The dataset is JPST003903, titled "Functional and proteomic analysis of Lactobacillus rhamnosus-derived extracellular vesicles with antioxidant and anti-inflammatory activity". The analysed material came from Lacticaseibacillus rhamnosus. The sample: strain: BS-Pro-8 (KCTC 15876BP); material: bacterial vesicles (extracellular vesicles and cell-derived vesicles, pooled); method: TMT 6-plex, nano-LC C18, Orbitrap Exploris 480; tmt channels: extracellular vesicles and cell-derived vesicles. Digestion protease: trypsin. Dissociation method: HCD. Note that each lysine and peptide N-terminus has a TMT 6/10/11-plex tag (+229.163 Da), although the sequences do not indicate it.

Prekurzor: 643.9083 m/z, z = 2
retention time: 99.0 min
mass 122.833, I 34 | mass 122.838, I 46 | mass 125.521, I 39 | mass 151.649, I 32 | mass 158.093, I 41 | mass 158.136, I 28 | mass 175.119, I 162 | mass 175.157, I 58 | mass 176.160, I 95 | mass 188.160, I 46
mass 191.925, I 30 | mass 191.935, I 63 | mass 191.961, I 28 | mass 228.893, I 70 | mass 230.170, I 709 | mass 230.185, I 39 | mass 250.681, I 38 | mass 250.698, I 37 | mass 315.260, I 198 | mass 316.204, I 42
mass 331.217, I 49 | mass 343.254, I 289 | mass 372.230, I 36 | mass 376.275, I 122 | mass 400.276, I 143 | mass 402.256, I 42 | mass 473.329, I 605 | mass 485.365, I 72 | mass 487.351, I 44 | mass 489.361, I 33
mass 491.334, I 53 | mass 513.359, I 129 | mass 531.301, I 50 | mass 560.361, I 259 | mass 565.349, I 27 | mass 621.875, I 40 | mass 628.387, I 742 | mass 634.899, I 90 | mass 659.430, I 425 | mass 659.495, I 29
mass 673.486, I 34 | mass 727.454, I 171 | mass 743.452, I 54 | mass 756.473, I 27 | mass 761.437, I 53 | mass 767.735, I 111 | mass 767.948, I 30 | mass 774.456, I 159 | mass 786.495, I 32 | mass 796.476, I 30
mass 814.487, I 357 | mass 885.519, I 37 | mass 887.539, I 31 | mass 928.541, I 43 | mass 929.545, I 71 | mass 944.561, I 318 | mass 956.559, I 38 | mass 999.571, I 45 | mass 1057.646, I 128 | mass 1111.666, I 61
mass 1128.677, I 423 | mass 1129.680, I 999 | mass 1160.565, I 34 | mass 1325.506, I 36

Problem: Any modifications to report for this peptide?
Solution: No, nothing to report.

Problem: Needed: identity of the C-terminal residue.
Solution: The residue is lysine (K).

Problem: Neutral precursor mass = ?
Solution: 1285.802 Da, which is the difference m/z − 1.00728 multiplied by 2.

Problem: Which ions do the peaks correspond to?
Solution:
| m/z | ion |
|---|---|
| 376.28 | y1 +K |
| 473.33 | y2 +P |
| 560.36 | y3 +S |
| 659.43 | y4 +V |
| 774.46 | y5 +D |
| 887.54 | y6 +L |
| 944.56 | y7 +G |
| 343.25 | b1 +L |
| 400.28 | b2 +G |
| 513.36 | b3 +L |
| 628.39 | b4 +D |
| 727.45 | b5 +V |
| 814.49 | b6 +S |
| 796.48 | b6-H2O |
| 315.26 | a1 |
| 485.37 | a3 |
| 786.50 | a6 |
| 634.90 | parent-H2O^2+ |
| 230.17 | tag ion |

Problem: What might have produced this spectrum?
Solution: LGLDVSPK [99%]

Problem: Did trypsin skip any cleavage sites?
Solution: Missed sites: 0.

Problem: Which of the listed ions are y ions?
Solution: y1, y2, y3, y4, y5, y6 and y7.

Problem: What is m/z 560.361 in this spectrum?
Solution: mz=560.361; ion=y3; description=the last 3 residues (SPK), charge 1+

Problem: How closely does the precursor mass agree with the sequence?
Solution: Theoretical m/z 643.9078; mass error +0.7 ppm.